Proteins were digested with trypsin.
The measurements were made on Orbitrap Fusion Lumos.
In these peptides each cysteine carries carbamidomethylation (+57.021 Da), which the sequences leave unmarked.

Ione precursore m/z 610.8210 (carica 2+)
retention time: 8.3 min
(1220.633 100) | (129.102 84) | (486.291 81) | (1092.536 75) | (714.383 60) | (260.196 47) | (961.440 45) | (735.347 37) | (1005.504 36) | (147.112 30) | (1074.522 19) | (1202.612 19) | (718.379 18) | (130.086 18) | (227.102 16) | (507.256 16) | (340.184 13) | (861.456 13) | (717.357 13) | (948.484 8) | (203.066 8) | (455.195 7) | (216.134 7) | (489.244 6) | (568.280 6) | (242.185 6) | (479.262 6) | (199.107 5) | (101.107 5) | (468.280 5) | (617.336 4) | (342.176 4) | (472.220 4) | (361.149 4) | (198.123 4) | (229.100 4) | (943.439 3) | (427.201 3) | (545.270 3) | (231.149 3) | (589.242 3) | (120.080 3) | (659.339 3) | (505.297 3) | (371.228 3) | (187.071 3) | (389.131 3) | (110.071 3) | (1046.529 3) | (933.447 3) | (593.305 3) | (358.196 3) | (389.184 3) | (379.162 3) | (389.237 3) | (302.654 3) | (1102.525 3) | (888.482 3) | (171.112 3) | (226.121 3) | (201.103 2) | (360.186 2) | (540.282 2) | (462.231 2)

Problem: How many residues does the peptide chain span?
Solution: Number of residues: 11.

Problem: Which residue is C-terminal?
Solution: Lysine, K.

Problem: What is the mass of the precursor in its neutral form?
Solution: It comes to 1219.627 Da, via (m/z − 1.00728) × 2.

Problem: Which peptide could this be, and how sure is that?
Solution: KSGSFPMPELK
How sure: confident

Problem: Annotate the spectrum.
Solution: 147.11 is y1, 260.20 is y2, 389.24 is y3, 486.29 is y4, 617.34 is y5, 714.38 is y6, 861.46 is y7, 948.48 is y8, 1005.50 is y9, 1092.54 is y10, 216.13 is b2, 360.19 is b4, 507.26 is b5, 302.65 is b6++, 735.35 is b7, 961.44 is b9, 1074.52 is b10, 129.10 is y1-H2O, 130.09 is y1-NH3, 242.19 is y2-H2O, 371.23 is y3-H2O, 468.28 is y4-H2O, 198.12 is b2-H2O, 199.11 is b2-NH3, 342.18 is b4-H2O, 489.24 is b5-H2O, 943.44 is b9-H2O, 472.22 is b9-H2O++, 101.11 is a1, 479.26 is a5, 933.45 is a9, 1046.53 is a10, 1220.63 is p, 201.10 is PM-CO internal, 227.10 is PE internal, 229.10 is PM internal, 340.18 is PEL internal, 379.16 is SGSF internal, 455.20 is PMPE internal, 568.28 is PMPEL internal, 120.08 is imm(F)

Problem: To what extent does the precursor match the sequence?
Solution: Computed m/z 610.8208, giving +0.3 ppm error.

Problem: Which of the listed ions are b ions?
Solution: b2, b4, b5, b6, b7, b9 and b10.

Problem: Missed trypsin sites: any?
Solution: The missed-cleavage count is 1, with no cut after K1.

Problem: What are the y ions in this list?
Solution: y1, y2, y3, y4, y5, y6, y7, y8, y9 and y10.